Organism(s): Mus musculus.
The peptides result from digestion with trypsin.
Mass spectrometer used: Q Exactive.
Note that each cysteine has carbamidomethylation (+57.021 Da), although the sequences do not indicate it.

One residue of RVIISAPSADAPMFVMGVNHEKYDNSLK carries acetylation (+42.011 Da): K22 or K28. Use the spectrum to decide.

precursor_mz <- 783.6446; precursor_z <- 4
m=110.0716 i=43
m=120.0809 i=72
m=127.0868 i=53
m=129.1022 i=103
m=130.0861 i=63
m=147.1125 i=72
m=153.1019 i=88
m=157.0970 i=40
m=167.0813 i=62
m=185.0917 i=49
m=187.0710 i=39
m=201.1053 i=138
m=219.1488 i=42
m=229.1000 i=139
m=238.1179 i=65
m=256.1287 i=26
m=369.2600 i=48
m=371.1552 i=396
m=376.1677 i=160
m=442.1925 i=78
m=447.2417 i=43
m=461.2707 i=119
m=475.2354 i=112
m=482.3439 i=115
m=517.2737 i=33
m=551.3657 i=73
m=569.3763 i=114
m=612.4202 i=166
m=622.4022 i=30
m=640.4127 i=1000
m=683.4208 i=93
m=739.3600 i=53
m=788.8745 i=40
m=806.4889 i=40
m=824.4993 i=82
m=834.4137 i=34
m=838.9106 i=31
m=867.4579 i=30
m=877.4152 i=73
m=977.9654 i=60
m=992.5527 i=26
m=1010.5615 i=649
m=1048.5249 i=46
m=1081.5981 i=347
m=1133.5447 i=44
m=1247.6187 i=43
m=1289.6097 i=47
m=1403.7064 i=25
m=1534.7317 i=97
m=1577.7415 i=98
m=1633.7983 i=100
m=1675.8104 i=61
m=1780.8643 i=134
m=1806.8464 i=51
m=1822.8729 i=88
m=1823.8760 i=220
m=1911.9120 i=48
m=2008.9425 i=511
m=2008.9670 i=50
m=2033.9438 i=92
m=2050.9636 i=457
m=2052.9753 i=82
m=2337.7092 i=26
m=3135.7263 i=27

Site = K22; peptide = RVIISAPSADAPMFVMGVNHEK[Acetyl]YDNSLK. y1 at 147.1125, y4 at 461.2707 and y6 at 739.3600: consistent with K22, not with K28.

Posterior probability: 0.99
Ions assigned:
110.0716,immonium H
120.0809,b2-NH3++
129.1022,y1-H2O
130.0861,y1-NH3
147.1125,y1
157.0970,internal-GV
167.0813,internal-PS-H2O
185.0917,internal-PS
187.0710,internal-AD
201.1053,internal-PM-CO
229.1000,internal-PM
238.1179,internal-SAP-H2O
256.1287,internal-SAP
369.2600,b3
371.1552,internal-PSAD
376.1677,internal-PMF
442.1925,internal-PSADA
461.2707,y4
475.2354,internal-PMFV
482.3439,b4
551.3657,b5-H2O
569.3763,b5
612.4202,a6
622.4022,b6-H2O
640.4127,b6
739.3600,y6
788.8745,y13++
806.4889,b8-H2O
824.4993,b8
992.5527,b10-H2O
1010.5615,b10
1081.5981,b11
1289.6097,y10
1675.8104,y14
1822.8729,y15
2033.9438,y17-NH3
2050.9636,y17